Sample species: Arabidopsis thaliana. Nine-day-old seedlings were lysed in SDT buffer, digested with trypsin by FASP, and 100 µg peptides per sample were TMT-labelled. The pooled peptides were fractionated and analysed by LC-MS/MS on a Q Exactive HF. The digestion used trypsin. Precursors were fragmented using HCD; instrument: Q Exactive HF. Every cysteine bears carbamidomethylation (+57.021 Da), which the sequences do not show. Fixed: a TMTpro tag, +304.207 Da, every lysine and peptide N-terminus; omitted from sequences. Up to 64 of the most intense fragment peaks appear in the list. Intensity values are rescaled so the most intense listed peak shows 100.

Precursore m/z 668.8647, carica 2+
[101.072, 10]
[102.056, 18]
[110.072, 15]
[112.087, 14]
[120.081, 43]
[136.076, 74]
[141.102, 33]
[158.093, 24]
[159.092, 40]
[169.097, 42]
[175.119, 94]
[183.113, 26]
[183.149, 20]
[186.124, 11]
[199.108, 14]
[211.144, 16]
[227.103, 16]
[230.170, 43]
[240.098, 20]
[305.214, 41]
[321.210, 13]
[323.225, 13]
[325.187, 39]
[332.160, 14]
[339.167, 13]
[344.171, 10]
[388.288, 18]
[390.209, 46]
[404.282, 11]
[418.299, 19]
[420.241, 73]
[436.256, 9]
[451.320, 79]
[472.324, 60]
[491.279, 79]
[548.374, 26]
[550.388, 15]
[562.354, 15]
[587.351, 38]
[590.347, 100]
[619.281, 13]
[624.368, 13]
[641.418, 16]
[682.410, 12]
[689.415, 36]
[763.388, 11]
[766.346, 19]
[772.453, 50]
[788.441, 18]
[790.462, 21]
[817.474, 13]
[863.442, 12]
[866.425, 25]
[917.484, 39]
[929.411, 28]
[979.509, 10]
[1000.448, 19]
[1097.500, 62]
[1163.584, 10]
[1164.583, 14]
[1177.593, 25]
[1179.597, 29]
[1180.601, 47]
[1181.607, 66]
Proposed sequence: DEGIGSLWR - 98%
Mods: only the fixed ones | Molecular formula: C53[13C]7H94N14[15N]2O18 | Calculated monoisotopic mass: 1335.7108 Da | Mass error: +3.1 ppm | Cleavages seen: 4 of 8 | Residues whose order the peaks leave open: G3-S6, L7-W8
Peak annotations: 102.056 -> E immonium, 112.087 -> R-NH3 immonium, 158.093 -> y1-NH3, 159.092 -> W immonium, 175.119 -> y1, 305.214 -> cleaved tag, 344.171 -> y2-NH3, 420.241 -> b1, 788.441 -> y7, 863.442 -> b6, 917.484 -> y8
Probable second peptide in the scan: MTVDDLIAR (2+, m/z 669.38): 472.324 -> y4, 587.351 -> y5, 866.425 -> b5, 979.509 -> b6